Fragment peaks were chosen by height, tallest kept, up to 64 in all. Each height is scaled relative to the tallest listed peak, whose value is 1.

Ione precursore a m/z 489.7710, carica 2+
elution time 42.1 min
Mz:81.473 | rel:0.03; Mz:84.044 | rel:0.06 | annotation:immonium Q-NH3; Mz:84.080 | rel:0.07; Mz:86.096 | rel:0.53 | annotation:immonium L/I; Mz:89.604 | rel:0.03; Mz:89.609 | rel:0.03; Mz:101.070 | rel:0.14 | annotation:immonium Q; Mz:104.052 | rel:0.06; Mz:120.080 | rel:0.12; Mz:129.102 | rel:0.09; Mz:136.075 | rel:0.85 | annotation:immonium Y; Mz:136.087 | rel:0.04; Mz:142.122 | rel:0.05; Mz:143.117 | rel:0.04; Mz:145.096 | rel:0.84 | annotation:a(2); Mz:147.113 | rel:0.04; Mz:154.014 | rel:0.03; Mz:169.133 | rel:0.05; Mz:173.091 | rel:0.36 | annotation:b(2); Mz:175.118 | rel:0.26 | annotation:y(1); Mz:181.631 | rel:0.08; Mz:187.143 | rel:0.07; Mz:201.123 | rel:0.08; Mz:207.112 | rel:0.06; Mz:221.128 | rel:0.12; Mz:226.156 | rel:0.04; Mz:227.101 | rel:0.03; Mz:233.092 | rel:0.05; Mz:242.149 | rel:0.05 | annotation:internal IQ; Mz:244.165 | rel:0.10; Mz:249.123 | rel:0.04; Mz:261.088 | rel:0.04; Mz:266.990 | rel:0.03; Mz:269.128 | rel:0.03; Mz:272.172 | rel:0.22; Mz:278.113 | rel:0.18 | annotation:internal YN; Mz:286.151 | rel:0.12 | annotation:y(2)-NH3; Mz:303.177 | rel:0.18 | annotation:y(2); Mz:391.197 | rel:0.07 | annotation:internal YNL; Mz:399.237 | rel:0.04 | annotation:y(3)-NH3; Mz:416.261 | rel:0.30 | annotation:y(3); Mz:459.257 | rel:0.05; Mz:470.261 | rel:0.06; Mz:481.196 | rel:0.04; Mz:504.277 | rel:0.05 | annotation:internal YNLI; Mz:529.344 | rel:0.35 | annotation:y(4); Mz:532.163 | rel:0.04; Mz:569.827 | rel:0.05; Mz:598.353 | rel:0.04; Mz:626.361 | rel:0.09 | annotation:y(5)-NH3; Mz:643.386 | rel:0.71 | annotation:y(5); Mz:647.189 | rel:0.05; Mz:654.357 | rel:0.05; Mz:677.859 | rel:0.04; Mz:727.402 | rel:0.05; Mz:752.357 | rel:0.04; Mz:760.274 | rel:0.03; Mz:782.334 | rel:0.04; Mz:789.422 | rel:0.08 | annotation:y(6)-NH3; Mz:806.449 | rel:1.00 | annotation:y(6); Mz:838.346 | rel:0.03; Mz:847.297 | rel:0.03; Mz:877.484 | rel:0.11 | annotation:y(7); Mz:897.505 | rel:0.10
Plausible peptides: {"TAYNLIQR": "99%"}
Molecular formula: C43H71N13O13
Theoretical neutral mass: 977.5294 Da
Precursor mass error: -2.0 ppm
Intensity explained: 72%
Bond coverage: 7 of 7
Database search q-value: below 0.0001
Observed mass: 977.527 Da

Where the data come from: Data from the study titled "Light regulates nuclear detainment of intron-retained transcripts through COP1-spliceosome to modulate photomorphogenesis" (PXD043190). Origin (species): Arabidopsis thaliana. The enzyme used for digestion was trypsin. Instrument: Orbitrap Fusion (fragmentation by HCD).